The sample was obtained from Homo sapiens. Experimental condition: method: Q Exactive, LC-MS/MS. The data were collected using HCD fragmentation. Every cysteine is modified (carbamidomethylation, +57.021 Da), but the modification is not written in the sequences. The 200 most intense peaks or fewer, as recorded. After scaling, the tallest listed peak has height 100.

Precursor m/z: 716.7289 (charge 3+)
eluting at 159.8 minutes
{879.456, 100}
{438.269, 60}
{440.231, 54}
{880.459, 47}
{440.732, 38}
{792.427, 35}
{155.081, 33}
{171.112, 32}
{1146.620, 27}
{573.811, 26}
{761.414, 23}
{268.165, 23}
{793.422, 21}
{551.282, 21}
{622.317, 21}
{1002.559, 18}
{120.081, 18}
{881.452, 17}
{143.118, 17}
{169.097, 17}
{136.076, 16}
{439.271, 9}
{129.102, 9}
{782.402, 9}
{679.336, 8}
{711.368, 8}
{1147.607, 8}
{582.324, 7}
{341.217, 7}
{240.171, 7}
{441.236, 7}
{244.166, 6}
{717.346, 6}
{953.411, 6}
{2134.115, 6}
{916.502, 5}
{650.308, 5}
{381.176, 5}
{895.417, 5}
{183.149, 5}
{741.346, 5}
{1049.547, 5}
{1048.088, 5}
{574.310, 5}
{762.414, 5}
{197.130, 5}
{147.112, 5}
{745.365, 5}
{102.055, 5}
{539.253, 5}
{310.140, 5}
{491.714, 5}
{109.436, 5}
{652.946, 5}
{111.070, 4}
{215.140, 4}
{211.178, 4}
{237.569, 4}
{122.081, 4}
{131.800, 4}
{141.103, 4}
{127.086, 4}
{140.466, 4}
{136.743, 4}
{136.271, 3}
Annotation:
147.112: y1
244.166: y2
341.217: y3
438.269: y4
582.324: y6
711.368: y7
782.402: y8
879.456: y9
440.231: y9^2+
1049.547: y11
1146.620: y12
573.811: y12^2+
171.112: b2
551.282: b6
622.317: b7
679.336: b8
792.427: b9
1002.559: b11
129.102: y1-H2O
143.118: a2
127.086: int. PG-CO
141.103: int. AP-CO
155.081: int. PG
169.097: int. AP
268.165: int. VAP
310.140: int. PPD
381.176: int. APPD
102.055: imm. E
439.271: y4 isotope
440.732: y9^2+ isotope
441.236: y9^2+ 2nd isotope
574.310: y12^2+ isotope
880.459: y9 isotope
Putative peptide: AVAPPDAGLPLPGLPAEGSPPPK
Probability: 0.99
Runners-up: none
Molecular formula: C99H158N24O29 | Theoretical neutral mass: 2147.1627 Da | Error: +1.0 ppm | Matched intensity: 75% | Cleavages seen: 15 of 22 | From protein: A-kinase anchor protein 1, mitochondrial (AKAP1, Q92667) | Residues: 411-433 | Organism: Homo sapiens